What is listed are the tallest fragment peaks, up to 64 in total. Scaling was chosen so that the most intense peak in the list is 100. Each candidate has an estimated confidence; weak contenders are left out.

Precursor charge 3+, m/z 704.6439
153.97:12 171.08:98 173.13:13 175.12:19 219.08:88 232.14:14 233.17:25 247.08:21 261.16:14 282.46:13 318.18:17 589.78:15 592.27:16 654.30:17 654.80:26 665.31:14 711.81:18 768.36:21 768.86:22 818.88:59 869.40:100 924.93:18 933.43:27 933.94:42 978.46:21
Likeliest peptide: DMQTTIDELREDMETER, probability 0.99
Elemental formula: C83H138N24O36S2 | Calculated mass: 2110.9147 Da | Precursor error: -2.3 ppm | Share of listed intensity explained: 63% | Cleavages seen: 8 of 16 | From protein: Myosin-11 (nmy-1, Q20641) | Location: 1114-1130 | Taxon: Caenorhabditis elegans
Peak labels:
153.97 12 unassigned
171.08 98 unassigned
173.13 13 unassigned
175.12 19 y1+
219.08 88 a2+
232.14 14 unassigned
233.17 25 unassigned
247.08 21 b2+
261.16 14 unassigned
282.46 13 unassigned
318.18 17 unassigned
589.78 15 y9++
592.27 16 unassigned
654.30 17 y10++
654.80 26 y10++ isotope
665.31 14 unassigned
711.81 18 y11++
768.36 21 y12++
768.86 22 y12++ isotope
818.88 59 y13++
869.40 100 y14++
924.93 18 unassigned
933.43 27 y15++
933.94 42 y15++ isotope
978.46 21 unassigned

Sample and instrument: The sample was obtained from Caenorhabditis elegans. Recorded for this sample: material: whole animals, neuronal proteins labelled by TurboID; genotype: pan-neuronal pkc-1(A160E) gain of function; pan-neuronal TurboID; time: young adult; extract: streptavidin-enriched proteins, total peptides. The protease used was trypsin. Recorded with HCD fragmentation (instrument: Q Exactive HF).